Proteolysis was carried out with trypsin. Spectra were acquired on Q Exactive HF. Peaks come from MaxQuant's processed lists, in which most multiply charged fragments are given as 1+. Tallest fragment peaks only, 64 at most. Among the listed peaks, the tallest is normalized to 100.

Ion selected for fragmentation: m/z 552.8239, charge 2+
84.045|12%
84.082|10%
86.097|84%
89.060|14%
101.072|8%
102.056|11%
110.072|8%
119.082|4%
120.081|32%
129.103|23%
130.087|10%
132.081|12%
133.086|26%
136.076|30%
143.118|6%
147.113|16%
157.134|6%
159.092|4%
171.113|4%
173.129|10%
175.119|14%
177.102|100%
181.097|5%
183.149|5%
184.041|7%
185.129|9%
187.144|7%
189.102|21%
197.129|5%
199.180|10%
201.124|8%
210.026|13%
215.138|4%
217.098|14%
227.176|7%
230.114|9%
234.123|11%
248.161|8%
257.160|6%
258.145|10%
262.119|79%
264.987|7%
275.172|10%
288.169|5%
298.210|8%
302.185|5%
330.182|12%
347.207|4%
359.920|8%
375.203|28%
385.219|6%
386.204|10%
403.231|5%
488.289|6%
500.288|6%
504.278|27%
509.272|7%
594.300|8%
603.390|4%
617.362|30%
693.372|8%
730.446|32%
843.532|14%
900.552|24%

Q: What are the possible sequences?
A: [Carbamidomethyl]-FGLLLTQQK
Chance of being right: 0.85
Next best: none of these, 0.15

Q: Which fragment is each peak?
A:
immonium Q-NH3: 84.05
immonium K-NH3: 84.08
immonium L/I: 86.10
immonium Q: 101.07
immonium F: 120.08
y1-H2O: 129.10
y1-NH3: 130.09
internal-GL-CO: 143.12
y1: 147.11
internal-GL: 171.11
a1: 177.10
internal-LT-CO: 187.14
internal-LT-H2O: 197.13
internal-LL-CO: 199.18
internal-LT: 215.14
internal-LL: 227.18
internal-TQ: 230.11
a2: 234.12
y2-H2O: 257.16
y2-NH3: 258.15
b2: 262.12
y2: 275.17
a3: 347.21
b3: 375.20
y3-H2O: 385.22
y3-NH3: 386.20
y3: 403.23
b4: 488.29
y4: 504.28
y5: 617.36
y6: 730.45
y7: 843.53
y8: 900.55